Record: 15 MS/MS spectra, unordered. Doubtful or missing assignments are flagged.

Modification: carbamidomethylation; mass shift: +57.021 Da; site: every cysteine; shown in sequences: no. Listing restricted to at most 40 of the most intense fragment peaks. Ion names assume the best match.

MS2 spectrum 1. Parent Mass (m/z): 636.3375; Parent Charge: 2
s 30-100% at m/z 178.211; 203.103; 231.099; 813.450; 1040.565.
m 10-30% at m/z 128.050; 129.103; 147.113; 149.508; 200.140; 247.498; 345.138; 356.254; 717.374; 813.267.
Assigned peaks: 147.11 [y_1], 813.45 [y_7], 1040.57 [y_9], 231.10 [b_2], 345.14 [b_3], 129.10 [y_1-H2O], 356.25 [y_3-NH3], 203.10 [a_2]
ID: TENISSEHIIK as its M+1 isotope (80%)

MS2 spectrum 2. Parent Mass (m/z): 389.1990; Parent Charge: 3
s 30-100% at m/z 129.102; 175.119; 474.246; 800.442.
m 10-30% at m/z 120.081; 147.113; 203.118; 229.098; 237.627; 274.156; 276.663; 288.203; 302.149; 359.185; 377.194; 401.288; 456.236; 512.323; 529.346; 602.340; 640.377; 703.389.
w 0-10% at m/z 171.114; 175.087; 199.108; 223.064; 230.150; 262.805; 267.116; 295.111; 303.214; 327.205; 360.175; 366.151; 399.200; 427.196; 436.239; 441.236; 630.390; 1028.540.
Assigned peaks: 175.12 [y_1], 377.19 [y_2], 474.25 [y_3], 237.63 [y_3(2+)], 602.34 [y_4], 703.39 [y_5], 800.44 [y_6], 436.24 [y_7(2+)], 295.11 [b_2], 366.15 [b_3], 359.19 [y_2-H2O], 456.24 [y_3-H2O], 302.15 [b_3-CH4SO], 399.20 [b_4-CH4SO], 267.12 [a_2], 171.11 [int(PT-CO)], 199.11 [int(PT)], 230.15 [int(TK)], 327.21 [int(PTK)], 120.08 [immonium F]
ID: M[Oxidation]FAPTKPW[Oxidation]R (75%)

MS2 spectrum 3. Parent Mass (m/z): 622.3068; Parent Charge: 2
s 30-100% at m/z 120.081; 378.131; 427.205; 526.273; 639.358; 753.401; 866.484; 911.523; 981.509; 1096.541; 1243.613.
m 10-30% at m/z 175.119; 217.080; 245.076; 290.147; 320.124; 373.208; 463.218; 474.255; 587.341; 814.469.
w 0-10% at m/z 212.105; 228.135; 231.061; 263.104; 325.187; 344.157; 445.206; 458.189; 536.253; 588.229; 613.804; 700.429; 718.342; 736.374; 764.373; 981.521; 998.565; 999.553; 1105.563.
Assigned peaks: 175.12 [y_1], 290.15 [y_2], 427.21 [y_3], 526.27 [y_4], 639.36 [y_5], 753.40 [y_6], 866.48 [y_7], 981.51 [y_8], 1096.54 [y_9], 263.10 [b_2], 378.13 [b_3], 718.34 [b_6], 736.37 [y_6-NH3], 588.23 [b_5-NH3], 1243.61 [parent], 228.14 [int(IN)], 231.06 [int(N[Deamidated]D)], 458.19 [int(N[Deamidated]DIN)], 120.08 [immonium F]
ID: FN[Deamidated]DINIVHDR (99%)
Precursor error: -0.2 ppm
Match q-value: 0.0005
From protein: Glutamate--cysteine ligase (LOC113492726, A0A7E5VCZ2)
Residues: 374-383

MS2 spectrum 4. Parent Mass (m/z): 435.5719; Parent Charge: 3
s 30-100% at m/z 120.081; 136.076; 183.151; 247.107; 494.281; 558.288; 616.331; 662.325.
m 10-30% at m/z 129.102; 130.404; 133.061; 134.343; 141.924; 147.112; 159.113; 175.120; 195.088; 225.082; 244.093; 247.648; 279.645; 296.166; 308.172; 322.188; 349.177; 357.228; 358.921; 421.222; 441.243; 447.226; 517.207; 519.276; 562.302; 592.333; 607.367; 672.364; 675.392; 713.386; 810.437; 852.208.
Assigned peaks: 147.11 [y_1], 349.18 [y_3], 519.28 [y_5], 616.33 [y_6], 713.39 [y_7], 810.44 [y_8], 494.28 [b_5], 296.17 [b_6(2+)], 129.10 [y_1-H2O], 159.11 [a_2], 308.17 [int(GHL)]
ID: SVGHLPPPGLSDK as its M+1 isotope (99%)
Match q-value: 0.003
From protein: Uncharacterized protein LOC113505714 (LOC113505714, A0A7E5WU07)
Residues: 8-20

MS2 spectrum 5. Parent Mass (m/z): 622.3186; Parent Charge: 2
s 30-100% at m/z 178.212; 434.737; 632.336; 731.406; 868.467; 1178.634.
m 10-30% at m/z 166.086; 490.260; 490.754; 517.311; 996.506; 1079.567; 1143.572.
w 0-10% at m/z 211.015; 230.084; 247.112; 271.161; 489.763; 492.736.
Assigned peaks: 517.31 [y_4], 632.34 [y_5], 731.41 [y_6], 868.47 [y_7], 434.74 [y_7(2+)], 1143.57 [y_9], 247.11 [b_2], 489.76 [y_8-H2O(2+)], 1079.57 [y_9-CH4SO]
ID: VM[Oxidation]QHVDITQR as its M+1 isotope (99%)
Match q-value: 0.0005
From protein: Prefoldin subunit 1 (LOC113495979, A0A7E5VR98)
Residues: 40-49

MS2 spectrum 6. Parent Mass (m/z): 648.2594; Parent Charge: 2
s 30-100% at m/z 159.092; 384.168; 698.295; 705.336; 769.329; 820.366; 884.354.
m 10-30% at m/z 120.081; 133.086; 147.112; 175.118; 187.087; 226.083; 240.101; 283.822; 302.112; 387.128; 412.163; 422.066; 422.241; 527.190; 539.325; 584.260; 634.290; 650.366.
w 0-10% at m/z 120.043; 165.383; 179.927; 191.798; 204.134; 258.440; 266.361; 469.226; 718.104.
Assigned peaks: 175.12 [y_1], 469.23 [y_3], 584.26 [y_4], 698.30 [y_5], 769.33 [y_6], 884.35 [y_7], 226.08 [b_3], 412.16 [b_4], 527.19 [b_5], 705.34 [y_6-CH4SO], 820.37 [y_7-CH4SO], 384.17 [a_4], 302.11 [int(WD)], 120.08 [immonium F], 159.09 [immonium W]
ID: AN[Ammonia-loss]GWDANDM[Oxidation]FR (70%)

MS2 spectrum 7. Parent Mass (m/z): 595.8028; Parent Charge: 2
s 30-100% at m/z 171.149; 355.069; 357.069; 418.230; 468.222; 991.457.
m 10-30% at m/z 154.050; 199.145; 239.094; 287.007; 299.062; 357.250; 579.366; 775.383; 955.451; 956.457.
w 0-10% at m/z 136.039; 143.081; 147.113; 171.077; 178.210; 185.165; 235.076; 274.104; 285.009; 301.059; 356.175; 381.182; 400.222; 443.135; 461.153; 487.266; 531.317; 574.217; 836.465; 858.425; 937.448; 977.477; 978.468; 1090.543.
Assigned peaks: 147.11 [y_1], 418.23 [y_4], 531.32 [y_5], 775.38 [y_7], 991.46 [y_9], 199.15 [b_2], 956.46 [b_9], 400.22 [y_4-H2O], 171.15 [a_2], 461.15 [int(SEDE)]
ID: VVSEDELPSSK as its M+1 isotope (99%)
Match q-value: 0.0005
From protein: Pre-mRNA-processing factor 39 isoform X1 (LOC113504863, A0A7E5WSK8)
Residues: 321-331

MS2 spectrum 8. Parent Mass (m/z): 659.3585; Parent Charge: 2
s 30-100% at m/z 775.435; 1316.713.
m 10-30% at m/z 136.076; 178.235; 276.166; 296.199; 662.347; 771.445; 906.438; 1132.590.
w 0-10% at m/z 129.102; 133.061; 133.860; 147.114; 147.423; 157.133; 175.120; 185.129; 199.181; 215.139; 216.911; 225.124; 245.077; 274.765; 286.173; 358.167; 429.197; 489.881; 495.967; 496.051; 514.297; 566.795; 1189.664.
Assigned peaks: 175.12 [y_1], 276.17 [y_2], 662.35 [y_5], 775.44 [y_6], 1132.59 [y_9], 566.80 [y_9(2+)], 185.13 [b_2], 429.20 [b_4], 157.13 [a_2], 1316.71 [parent]
ID: ALDEIIKEETR as its M+1 isotope (99%)
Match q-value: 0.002
From protein: Guanylate cyclase (LOC113504622, A0A7E5WPZ2)
Residues: 361-371

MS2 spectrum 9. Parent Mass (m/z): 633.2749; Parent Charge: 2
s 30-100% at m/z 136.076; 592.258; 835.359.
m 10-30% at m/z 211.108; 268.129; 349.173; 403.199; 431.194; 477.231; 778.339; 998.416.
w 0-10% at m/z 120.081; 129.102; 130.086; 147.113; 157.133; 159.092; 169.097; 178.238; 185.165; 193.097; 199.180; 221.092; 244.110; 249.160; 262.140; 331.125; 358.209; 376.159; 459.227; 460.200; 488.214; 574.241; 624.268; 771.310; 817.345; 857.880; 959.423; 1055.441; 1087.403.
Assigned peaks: 147.11 [y_1], 262.14 [y_2], 349.17 [y_3], 477.23 [y_4], 592.26 [y_5], 778.34 [y_6], 835.36 [y_7], 998.42 [y_8], 1055.44 [y_9], 211.11 [b_2], 268.13 [b_3], 431.19 [b_4], 488.21 [b_5], 129.10 [y_1-H2O], 130.09 [y_1-NH3], 460.20 [y_4-NH3], 574.24 [y_5-H2O], 817.35 [y_7-H2O], 193.10 [b_2-H2O], 771.31 [b_7-H2O], 403.20 [a_4], 624.27 [parent-H2O(2+)], 221.09 [int(GY)], 244.11 [int(GW)], 331.13 [int(DQS)], 136.08 [immonium Y], 159.09 [immonium W]
ID: LN[Ammonia-loss]GYGWDQSDK (75%)

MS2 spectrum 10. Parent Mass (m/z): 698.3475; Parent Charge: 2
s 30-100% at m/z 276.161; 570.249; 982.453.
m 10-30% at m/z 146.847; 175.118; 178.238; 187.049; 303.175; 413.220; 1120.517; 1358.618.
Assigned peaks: 175.12 [y_1], 276.16 [y_2], 982.45 [y_8], 413.22 [b_4]
ID: GAQRPVSMYETR as its M+1 isotope (85%)
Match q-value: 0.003
From protein: ARF GTPase-activating protein GIT2 (LOC113504452, A0A7E5WQB4)
Residues: 551-562

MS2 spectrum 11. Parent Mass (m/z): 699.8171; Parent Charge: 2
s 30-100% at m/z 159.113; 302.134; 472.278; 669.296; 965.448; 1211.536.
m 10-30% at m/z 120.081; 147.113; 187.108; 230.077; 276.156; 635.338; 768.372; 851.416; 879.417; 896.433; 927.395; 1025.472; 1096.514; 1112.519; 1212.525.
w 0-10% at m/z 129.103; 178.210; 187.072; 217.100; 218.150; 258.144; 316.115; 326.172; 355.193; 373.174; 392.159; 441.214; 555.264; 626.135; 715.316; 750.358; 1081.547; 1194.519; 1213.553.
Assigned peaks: 147.11 [y_1], 441.21 [y_3], 555.26 [y_4], 669.30 [y_5], 768.37 [y_6], 896.43 [y_7], 1025.47 [y_8], 1096.51 [y_9], 1211.54 [y_10], 187.11 [b_2], 302.13 [b_3], 373.17 [b_4], 129.10 [y_1-H2O], 879.42 [y_7-NH3], 1194.52 [y_10-NH3], 159.11 [a_2], 187.07 [int(DA)], 316.12 [int(DAE)], 392.16 [int(NNY)]
ID: SVDAEQVNNYMK as its M+1 isotope (90%)
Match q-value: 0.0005
From protein: Structural maintenance of chromosomes protein 5 (LOC113499235, A0A7E5W5D6)
Residues: 610-621

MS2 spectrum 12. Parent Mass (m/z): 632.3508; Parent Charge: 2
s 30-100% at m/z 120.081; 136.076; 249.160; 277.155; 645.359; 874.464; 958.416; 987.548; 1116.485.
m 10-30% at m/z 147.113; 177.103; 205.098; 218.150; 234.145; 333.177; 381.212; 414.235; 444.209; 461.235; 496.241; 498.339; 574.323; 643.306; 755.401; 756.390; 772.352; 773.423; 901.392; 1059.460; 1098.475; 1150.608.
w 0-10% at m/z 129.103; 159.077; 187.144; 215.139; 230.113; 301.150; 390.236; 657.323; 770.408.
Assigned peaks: 147.11 [y_1], 218.15 [y_2], 333.18 [y_3], 461.24 [y_4], 574.32 [y_5], 645.36 [y_6], 773.42 [y_7], 874.46 [y_8], 987.55 [y_9], 1150.61 [y_10], 277.16 [b_2], 390.24 [b_3], 129.10 [y_1-H2O], 444.21 [y_4-NH3], 756.39 [y_7-NH3], 249.16 [a_2], 187.14 [int(LT-CO)], 215.14 [int(LT)], 230.11 [int(TQ)], 301.15 [int(TQA)], 414.24 [int(LTQA)], 136.08 [immonium Y]
ID: LYLTQALQN[Deamidated]AK (99%)
Precursor error: -0.0 ppm
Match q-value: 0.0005

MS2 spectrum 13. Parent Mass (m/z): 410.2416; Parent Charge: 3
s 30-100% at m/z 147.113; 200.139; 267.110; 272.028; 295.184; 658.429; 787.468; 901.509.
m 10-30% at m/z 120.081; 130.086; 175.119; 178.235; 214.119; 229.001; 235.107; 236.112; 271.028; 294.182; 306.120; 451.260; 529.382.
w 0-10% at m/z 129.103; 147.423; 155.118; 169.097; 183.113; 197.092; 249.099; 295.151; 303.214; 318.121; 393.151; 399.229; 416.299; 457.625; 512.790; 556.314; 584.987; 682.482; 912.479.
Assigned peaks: 175.12 [y_1], 303.21 [y_2], 416.30 [y_3], 529.38 [y_4], 658.43 [y_5], 787.47 [y_6], 901.51 [y_7], 451.26 [y_7(2+)], 214.12 [b_2], 200.14 [y_3-NH3(2+)], 556.31 [y_9-NH3(2+)], 197.09 [b_2-NH3]
ID: VNINEELIKR as its M+1 isotope (99%)
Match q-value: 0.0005
From protein: Probable ATP-dependent RNA helicase spindle-E (LOC113498636, A0A7E5W1P0)
Residues: 1075-1084

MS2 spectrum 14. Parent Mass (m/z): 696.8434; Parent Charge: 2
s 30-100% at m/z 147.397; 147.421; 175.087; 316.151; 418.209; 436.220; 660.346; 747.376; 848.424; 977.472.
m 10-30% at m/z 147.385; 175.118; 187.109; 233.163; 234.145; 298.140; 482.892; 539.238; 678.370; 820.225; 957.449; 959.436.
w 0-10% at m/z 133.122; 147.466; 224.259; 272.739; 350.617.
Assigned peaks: 175.12 [y_1], 660.35 [y_6], 747.38 [y_7], 848.42 [y_8], 977.47 [y_9], 316.15 [b_3], 298.14 [b_3-H2O], 187.11 [int(VS)]
ID: LSDVETSGQNVSR as its M+1 isotope (99%)
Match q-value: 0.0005
From protein: DNA ligase 1 isoform X1 (LOC113501346, A0A7E5WDK9)
Residues: 621-633

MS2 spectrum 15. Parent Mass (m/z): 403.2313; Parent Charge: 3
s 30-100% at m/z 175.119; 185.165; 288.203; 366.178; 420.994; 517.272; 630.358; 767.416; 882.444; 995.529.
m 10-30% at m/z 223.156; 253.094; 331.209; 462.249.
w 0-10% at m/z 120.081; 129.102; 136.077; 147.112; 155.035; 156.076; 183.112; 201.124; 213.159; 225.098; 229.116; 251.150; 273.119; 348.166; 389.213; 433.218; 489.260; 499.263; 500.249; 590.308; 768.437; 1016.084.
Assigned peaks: 175.12 [y_1], 389.21 [y_3], 517.27 [y_4], 630.36 [y_5], 767.42 [y_6], 882.44 [y_7], 995.53 [y_8], 213.16 [b_2], 273.12 [y_2-NH3], 499.26 [y_4-H2O], 500.25 [y_4-NH3], 489.26 [y_8-H2O(2+)], 185.17 [a_2], 201.12 [int(ID-CO)], 223.16 [int(HI-CO)], 225.10 [int(DH-CO)], 229.12 [int(ID)], 251.15 [int(HI)], 253.09 [int(DH)], 366.18 [int(IDH)]
ID: LVIDHIQVN[Deamidated]R (99%)
Precursor error: -0.0 ppm
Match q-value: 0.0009

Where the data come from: Species in the dataset: Spodoptera frugiperda and Trichoplusia ni. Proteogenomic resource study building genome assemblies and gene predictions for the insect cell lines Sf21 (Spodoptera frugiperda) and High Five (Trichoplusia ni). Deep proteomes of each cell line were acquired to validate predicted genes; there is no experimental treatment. The peptides result from digestion with trypsin. Multiply charged fragments may be listed at their singly charged m/z, since the data were charge-deconvoluted.